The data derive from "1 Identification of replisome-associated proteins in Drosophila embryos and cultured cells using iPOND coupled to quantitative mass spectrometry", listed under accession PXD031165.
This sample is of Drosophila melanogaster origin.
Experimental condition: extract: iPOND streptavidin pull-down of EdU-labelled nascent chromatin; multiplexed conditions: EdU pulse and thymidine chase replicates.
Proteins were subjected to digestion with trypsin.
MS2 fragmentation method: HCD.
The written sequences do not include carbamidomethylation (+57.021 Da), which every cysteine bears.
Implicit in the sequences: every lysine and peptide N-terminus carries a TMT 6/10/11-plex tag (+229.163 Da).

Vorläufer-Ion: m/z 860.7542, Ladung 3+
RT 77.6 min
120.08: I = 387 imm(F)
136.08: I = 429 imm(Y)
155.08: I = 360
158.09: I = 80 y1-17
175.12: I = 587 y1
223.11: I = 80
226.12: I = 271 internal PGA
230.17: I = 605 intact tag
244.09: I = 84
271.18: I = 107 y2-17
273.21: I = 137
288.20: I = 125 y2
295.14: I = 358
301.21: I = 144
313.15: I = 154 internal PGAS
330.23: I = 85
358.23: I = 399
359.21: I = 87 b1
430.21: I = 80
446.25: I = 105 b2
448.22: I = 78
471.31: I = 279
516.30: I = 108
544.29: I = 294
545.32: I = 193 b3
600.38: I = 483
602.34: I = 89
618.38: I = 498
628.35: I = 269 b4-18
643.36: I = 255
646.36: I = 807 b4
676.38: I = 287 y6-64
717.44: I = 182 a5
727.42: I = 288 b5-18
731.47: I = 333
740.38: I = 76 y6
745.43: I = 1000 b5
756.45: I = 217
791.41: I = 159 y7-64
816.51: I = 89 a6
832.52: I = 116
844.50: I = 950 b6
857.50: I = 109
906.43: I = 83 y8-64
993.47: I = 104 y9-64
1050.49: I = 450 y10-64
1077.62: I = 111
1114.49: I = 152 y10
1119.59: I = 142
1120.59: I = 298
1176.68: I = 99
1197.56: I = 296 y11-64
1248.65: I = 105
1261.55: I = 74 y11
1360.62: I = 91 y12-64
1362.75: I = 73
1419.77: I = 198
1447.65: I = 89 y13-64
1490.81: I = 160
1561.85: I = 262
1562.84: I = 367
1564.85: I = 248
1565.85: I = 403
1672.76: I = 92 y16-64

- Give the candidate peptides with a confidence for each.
  ESVTVVPGASYFGSDDSFAM(ox)IR
Match confidence: 99%

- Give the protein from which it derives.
  Succinyl-CoA:3-ketoacid-coenzyme A transferase, mitochondrial (Scot, Q9W058), residues 365 to 386; the same sequence is also encoded elsewhere (other genes: 1).

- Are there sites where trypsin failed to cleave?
  Zero missed sites.

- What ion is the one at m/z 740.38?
  Peak at m/z 740.38, assigned y6: the last 6 residues (SFAMIR), charge 1+.